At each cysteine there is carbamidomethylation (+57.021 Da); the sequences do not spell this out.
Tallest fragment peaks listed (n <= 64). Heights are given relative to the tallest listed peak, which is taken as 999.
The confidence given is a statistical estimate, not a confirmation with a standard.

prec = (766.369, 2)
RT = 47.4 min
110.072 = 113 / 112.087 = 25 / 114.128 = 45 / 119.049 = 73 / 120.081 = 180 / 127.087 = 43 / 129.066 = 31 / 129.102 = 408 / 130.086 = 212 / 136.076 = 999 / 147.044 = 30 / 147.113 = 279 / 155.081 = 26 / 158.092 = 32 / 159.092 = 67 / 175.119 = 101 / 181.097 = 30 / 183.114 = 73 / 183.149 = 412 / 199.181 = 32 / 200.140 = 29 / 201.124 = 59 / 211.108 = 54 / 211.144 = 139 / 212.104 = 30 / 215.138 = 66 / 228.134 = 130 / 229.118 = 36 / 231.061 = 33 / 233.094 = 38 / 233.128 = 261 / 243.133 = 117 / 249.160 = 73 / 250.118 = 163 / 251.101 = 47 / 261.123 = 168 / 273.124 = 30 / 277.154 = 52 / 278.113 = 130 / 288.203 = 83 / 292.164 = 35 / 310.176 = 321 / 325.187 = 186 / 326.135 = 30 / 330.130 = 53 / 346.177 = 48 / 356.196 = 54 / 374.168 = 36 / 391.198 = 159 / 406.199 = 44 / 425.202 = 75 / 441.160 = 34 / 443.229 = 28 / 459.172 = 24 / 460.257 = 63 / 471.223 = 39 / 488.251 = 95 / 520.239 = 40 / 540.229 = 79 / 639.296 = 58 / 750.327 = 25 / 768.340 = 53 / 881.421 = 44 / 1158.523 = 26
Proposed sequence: YPINYIEVDDYK, probability 99%
PTMs: none; Elemental formula: C72H102N14O23; Monoisotopic mass: 1530.7242 Da; Explained intensity: 80%; Bonds covered: 10 of 11; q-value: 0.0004; Precursor neutral mass: 1530.723 Da; Residues the ladder does not order: Y1-P2
Labelled peaks: 147.113 = y1; 310.176 = y2; 425.202 = y3; 540.229 = y4; 639.296 = y5; 768.340 = y6; 881.421 = y7; 1158.523 = y9; 261.123 = b2; 488.251 = b4; 129.102 = y1-H2O; 130.086 = y1-NH3; 292.164 = y2-H2O; 750.327 = y6-H2O; 356.196 = b3-H2O; 471.223 = b4-NH3; 233.128 = a2; 460.257 = a4; 183.149 = int PI-CO; 200.140 = int IN-CO; 201.124 = int EV-CO; 211.108 = int EV-H2O; 211.144 = int PI; 215.138 = int IE-CO; 228.134 = int IN; 229.118 = int EV; 231.061 = int DD; 243.133 = int IE; 249.160 = int YI-CO; 250.118 = int NY-CO; 277.154 = int YI; 278.113 = int NY; 325.187 = int PIN; 330.130 = int VDD; 391.198 = int INY; 406.199 = int YIE; 459.172 = int EVDD; 520.239 = int NYIE; 136.076 = Imm-Y

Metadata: Digestion: trypsin. Ion dissociation was performed by HCD.